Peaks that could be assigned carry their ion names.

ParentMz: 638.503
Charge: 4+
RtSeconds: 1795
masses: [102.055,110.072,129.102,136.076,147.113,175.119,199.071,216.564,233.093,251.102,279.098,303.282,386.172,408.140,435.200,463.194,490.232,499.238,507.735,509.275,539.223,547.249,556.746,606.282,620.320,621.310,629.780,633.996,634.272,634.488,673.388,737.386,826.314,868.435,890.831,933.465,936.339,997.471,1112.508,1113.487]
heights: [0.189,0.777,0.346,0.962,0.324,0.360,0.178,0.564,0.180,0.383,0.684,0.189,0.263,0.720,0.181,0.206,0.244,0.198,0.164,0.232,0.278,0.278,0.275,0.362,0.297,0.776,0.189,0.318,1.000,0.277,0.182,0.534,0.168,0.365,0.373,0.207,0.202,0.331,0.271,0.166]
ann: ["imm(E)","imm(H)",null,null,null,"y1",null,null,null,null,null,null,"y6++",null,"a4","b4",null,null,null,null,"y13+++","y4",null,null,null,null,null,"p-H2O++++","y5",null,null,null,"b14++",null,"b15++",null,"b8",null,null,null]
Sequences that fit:
  [Gln->pyro-Glu]-QVDHENDDADREDEEHSQEDR, probability 0.90
Explained intensity: 32%
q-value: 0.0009
Taxon: Homo sapiens
Neutral mass: 2549.983 Da
Order not fixed by the main ion series: Q1-H4, E5-D8, A9-E14, Q18-D20
Looks chimeric with: YDEMVESM[Oxidation]KK, charge 2, m/z 638.28; its peaks: 147.113 y1 | 279.098 b2 | 408.140 b3 | 509.275 y4 | 737.386 y6 | 997.471 y8

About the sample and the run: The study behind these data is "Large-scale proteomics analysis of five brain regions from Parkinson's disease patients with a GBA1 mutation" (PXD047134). Organism(s): Homo sapiens. Conditions of this sample: material: brain tissue; clinical group: idiopathic Parkinson's disease. Peptides were produced with trypsin as the protease. Acquisition details: instrument Q Exactive HF, fragmentation HCD.